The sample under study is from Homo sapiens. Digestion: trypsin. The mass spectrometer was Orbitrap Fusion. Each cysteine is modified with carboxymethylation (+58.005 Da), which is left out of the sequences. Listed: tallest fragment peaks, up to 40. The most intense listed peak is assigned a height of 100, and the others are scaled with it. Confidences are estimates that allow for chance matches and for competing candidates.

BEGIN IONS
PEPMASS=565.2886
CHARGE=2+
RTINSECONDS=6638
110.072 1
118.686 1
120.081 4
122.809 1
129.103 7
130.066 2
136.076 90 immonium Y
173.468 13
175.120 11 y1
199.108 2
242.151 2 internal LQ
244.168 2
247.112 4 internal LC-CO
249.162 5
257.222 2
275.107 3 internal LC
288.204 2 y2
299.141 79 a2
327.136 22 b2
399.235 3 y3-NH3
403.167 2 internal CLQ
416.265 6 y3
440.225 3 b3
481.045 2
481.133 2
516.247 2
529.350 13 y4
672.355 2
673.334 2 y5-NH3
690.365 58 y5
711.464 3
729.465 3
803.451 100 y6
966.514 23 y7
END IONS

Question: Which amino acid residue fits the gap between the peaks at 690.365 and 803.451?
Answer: Observed 113.086, residue mass 113.084, matched to leucine or isoleucine (L/I).

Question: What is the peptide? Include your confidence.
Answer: YYLCLQLR
Reliability: 0.99

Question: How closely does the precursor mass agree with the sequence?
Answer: Theoretical m/z 565.2892; mass error -1.0 ppm.

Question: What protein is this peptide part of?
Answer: Band 4.1-like protein 1 (EPB41L1, Q9H4G0), residues 190 to 197 (not unique: other genes encoding it, 2).

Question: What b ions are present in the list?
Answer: b2 and b3.